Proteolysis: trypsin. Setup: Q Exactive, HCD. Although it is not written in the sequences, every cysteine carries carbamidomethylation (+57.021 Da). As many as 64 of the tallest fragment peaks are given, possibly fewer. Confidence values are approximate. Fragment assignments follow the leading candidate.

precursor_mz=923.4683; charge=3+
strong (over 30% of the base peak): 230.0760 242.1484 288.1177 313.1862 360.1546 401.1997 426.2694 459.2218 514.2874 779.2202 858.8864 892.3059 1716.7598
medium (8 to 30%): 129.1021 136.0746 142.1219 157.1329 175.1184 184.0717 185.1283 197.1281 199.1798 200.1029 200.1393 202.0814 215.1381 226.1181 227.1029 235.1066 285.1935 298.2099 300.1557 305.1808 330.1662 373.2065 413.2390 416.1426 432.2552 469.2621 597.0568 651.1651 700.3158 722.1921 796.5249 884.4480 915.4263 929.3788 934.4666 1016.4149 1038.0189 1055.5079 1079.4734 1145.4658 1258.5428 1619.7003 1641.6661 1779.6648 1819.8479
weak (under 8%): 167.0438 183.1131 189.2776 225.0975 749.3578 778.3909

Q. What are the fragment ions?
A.
175.1184 y(1)
197.1281 b(2)-H2O
215.1381 b(2)
288.1177 internal-TDA
298.2099 internal-ALI
300.1557 internal-DAL
313.1862 internal-IQA
330.1662 b(3)
360.1546 internal-PFD
373.2065 a(4)
401.1997 b(4)
413.2390 internal-DALI
426.2694 internal-ALIQ
459.2218 internal-PFDV
514.2874 b(5)
700.3158 y(5)
858.8864 y(14)++
915.4263 y(15)++
929.3788 y(7)
1016.4149 y(8)
1145.4658 y(9)
1258.5428 y(10)
1619.7003 y(13)
1716.7598 y(14)

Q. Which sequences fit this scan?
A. LTDALIQAIIPFDVIESNDEMQHR 0.99